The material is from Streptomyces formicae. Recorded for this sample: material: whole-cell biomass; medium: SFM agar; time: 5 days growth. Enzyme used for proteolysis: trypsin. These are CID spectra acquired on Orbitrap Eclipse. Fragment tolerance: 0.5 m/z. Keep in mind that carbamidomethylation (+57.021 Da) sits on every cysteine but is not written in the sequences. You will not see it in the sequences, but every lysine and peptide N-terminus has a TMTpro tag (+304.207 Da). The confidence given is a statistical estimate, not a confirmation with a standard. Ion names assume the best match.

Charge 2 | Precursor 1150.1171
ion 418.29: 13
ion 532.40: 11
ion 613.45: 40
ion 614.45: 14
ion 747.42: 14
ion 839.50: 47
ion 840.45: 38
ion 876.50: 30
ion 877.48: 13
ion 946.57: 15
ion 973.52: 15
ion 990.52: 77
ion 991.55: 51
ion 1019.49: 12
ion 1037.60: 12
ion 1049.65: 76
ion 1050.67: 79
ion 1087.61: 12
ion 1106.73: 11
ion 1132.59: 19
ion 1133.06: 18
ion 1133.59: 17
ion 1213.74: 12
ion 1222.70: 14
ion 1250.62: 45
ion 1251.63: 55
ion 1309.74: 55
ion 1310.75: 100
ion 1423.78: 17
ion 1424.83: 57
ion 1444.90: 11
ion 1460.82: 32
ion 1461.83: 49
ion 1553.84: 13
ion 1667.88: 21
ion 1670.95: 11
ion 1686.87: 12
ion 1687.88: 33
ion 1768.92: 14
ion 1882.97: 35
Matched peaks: 613.45 y5; 839.50 y7 +PE; 1049.65 y9 +PL; 1309.74 y11 +PY; 1423.78 y12 +N; 418.29 b1 +L; 532.40 b2 +N; 747.42 b4 +TN; 876.50 b5 +E; 990.52 b6 +N; 1087.61 b7 +P; 1250.62 b8 +Y; 1460.82 b10 +PL; 1686.87 b12 +PE; 973.52 b6-NH3; 1222.70 a8; 614.45 y5 13C; 877.48 b5 13C; 991.55 b6 13C
What it could be: {"LNTNENPYPLPEPLVER": "high"}
Error: +0.7 ppm
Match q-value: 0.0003
Species: Streptomyces formicae
Measured neutral mass: 2298.220 Da